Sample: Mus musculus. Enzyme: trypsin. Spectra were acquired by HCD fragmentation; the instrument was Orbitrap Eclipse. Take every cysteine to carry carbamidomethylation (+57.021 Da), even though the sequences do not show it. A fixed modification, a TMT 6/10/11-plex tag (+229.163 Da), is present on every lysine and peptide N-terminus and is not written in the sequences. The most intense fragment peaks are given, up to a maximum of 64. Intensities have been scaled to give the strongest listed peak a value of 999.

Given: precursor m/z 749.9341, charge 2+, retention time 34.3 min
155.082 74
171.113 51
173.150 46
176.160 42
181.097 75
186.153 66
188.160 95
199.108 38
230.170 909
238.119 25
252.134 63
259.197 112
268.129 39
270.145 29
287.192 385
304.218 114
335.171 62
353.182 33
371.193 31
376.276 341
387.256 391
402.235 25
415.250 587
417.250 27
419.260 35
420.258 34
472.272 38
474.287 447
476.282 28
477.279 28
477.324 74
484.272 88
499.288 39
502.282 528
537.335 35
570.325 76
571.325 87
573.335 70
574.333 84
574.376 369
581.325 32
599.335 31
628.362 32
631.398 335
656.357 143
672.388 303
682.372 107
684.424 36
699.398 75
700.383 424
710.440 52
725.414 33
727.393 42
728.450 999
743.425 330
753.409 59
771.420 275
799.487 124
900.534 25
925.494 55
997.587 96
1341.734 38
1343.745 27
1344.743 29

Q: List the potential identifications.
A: GQSPTAPGPTK
P(correct): 99%
Alternatives: n/a

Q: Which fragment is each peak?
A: internal-PG (155.082), internal-PT-CO (171.113), internal-PT-H2O (181.097), internal-PT (199.108), tag ion (230.170), internal-PGP (252.134), a1+ (259.197), internal-PTA (270.145), b1+ (287.192), internal-PGPT (353.182), y1+ (376.276), a2+ (387.256), b2+ (415.250), a3+ (474.287), y2+ (477.324), b3-H2O+ (484.272), b3+ (502.282), y3+ (574.376), b4-H2O+ (581.325), b4+ (599.335), y4+ (631.398), a5+ (672.388), b5-H2O+ (682.372), b5+ (700.383), y5-H2O+ (710.440), y5+ (728.450), a6+ (743.425), b6-H2O+ (753.409), b6+ (771.420), y6+ (799.487), y7+ (900.534), b8+ (925.494), y8+ (997.587)

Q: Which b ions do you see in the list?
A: b1, b2, b3, b4, b5, b6 and b8.